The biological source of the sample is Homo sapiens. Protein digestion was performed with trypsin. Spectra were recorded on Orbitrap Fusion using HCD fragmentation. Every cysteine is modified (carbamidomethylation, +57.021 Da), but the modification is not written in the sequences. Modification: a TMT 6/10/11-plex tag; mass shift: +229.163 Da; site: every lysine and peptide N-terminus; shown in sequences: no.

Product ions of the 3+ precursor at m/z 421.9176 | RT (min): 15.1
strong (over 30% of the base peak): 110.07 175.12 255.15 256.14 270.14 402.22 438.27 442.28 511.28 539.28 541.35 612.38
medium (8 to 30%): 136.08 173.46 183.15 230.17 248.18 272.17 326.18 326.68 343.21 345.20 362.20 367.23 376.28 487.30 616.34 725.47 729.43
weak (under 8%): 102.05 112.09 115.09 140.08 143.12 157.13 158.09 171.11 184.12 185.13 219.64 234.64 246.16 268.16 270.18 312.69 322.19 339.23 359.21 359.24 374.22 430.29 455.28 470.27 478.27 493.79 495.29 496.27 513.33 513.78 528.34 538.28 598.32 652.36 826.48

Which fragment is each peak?
175.12 (y1), 246.16 (y2), 359.24 (y3), 487.30 (y4), 616.34 (y5), 729.43 (y6), 826.48 (y7), 367.23 (b1), 184.12 (b1 2+), 438.27 (b2), 219.64 (b2 2+), 268.16 (b3 2+), 158.09 (y1-NH3), 470.27 (y4-NH3), 598.32 (y5-H2O), 339.23 (a1), 102.05 (immonium E), 110.07 (immonium H), 112.09 (immonium R-NH3), 230.17 (whole tag)

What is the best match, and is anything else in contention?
{"HAPIEQLAR": 0.99}